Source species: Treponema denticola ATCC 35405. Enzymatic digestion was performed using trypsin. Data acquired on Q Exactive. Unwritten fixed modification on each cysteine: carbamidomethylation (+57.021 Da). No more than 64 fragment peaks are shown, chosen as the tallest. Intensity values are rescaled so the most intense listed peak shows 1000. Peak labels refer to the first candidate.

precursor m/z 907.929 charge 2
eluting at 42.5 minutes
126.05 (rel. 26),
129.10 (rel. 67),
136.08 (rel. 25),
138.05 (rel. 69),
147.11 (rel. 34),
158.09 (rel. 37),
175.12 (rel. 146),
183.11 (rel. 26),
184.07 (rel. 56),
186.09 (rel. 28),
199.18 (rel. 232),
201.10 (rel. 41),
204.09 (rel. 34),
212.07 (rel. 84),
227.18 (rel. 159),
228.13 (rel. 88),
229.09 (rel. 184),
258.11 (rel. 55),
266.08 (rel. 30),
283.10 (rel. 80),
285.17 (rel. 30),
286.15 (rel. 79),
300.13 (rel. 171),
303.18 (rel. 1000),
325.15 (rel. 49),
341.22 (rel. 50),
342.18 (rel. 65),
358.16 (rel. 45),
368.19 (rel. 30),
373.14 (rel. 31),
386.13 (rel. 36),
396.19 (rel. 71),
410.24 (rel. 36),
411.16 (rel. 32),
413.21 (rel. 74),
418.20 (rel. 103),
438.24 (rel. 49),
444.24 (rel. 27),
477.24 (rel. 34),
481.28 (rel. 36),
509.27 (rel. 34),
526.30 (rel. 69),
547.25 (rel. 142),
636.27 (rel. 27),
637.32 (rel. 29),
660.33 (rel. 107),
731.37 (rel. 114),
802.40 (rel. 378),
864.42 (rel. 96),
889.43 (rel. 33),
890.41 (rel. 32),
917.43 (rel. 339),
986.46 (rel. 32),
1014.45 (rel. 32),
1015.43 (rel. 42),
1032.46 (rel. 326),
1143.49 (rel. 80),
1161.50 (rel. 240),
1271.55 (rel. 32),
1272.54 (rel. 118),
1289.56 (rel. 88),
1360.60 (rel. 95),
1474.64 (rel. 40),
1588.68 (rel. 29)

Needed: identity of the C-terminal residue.
The residue is arginine (R).

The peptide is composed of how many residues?
Residue count: 16.

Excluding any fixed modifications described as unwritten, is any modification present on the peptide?
No reportable modification.

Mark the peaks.
158.09 y1-NH3, 175.12 y1, 186.09 internal NA, 199.18 a2, 201.10 internal NN-CO, 227.18 b2, 228.13 internal LN, 229.09 internal NN, 258.11 internal QE, 285.17 y2-H2O, 286.15 y2-NH3, 300.13 internal NNA, 303.18 y2, 341.22 b3, 342.18 internal LNN, 358.16 internal IED, 373.14 internal QED, 413.21 internal LNNA, 418.20 y3, 438.24 b4-NH3, 509.27 b5-NH3, 526.30 b5, 547.25 y4, 636.27 y11-H2O 2+, 660.33 y5, 731.37 y6, 802.40 y7, 917.43 y8, 1014.45 y9-H2O, 1015.43 y9-NH3, 1032.46 y9, 1143.49 y10-H2O, 1161.50 y10, 1271.55 y11-H2O, 1272.54 y11-NH3, 1289.56 y11, 1360.60 y12, 1474.64 y13, 1588.68 y14

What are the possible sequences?
ILNNAQEDDAAIEDQR 99%